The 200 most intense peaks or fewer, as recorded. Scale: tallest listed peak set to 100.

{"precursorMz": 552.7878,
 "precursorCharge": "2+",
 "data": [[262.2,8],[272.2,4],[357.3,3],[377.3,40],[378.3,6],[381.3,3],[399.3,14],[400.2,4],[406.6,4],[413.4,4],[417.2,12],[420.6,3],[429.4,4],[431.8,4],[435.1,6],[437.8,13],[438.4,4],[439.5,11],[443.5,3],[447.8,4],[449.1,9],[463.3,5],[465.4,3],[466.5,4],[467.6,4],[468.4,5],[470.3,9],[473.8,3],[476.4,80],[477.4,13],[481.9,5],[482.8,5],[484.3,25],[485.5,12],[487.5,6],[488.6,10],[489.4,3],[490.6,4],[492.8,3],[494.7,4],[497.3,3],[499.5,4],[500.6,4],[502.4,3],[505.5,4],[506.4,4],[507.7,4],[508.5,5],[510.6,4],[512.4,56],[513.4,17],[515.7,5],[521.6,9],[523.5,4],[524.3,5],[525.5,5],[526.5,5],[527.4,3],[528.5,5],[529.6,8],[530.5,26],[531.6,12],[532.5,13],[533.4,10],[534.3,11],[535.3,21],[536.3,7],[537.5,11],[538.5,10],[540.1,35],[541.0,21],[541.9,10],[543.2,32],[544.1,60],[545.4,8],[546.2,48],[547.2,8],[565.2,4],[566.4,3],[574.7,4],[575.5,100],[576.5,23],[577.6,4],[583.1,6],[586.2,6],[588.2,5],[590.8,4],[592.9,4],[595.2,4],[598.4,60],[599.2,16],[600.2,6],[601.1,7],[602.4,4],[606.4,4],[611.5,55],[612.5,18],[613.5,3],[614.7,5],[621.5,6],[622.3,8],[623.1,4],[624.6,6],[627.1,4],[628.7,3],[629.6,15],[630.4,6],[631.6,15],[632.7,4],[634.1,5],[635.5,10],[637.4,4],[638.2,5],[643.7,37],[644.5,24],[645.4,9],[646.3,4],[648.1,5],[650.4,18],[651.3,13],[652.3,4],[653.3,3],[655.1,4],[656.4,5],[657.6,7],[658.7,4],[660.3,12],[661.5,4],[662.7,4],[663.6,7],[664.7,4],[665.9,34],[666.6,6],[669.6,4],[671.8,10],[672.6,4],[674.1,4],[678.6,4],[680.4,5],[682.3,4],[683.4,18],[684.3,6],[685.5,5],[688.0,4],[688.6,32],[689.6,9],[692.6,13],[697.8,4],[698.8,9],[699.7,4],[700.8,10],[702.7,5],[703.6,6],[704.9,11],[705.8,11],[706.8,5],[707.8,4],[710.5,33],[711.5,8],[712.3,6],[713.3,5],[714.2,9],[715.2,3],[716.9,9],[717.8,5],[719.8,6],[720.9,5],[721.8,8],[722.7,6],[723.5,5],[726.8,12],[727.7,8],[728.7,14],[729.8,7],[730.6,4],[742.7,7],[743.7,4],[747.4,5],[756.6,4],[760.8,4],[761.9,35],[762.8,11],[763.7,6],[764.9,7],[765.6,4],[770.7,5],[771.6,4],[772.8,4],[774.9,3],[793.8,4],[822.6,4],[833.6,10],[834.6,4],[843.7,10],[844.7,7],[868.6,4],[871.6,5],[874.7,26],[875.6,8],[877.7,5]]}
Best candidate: ETWIVVDSR 99%
Modified residues: none; Formula: C49H77N13O16; Monoisotopic mass: 1103.5611 Da; Precursor mass error: -0.1 ppm; Bond coverage: 7 of 8; Measured neutral mass: 1103.561 Da
Fragment ions: 575.5 y5, 476.4 y4, 544.1 prec-H2O++, 512.4 b4-H2O, 611.5 b5-H2O, 377.3 y3, 710.5 b6-H2O, 688.6 y6, 874.7 y7, 576.5 y5 M+1, 612.5 b5-H2O M+1, 513.4 b4-H2O M+1, 629.6 b5, 399.3 b3-H2O, 477.4 y4 M+1, 488.6 y8++, 689.6 y6 M+1, 262.2 y2, 711.5 b6-H2O M+1, 875.6 y7 M+1, 378.3 y3 M+1, 630.4 b5 M+1, 400.2 b3-H2O M+1

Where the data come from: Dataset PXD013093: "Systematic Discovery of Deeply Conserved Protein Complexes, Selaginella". Sample organism: Selaginella moellendorffii. The sample: run type: fraction series; material: green tissue; extract: native protein extract, size exclusion chromatography; fraction: SEC fraction 23. Enzyme used for proteolysis: trypsin. Spectra from Orbitrap Fusion Lumos. Low-resolution MS/MS; allow 0.5 m/z on fragment masses.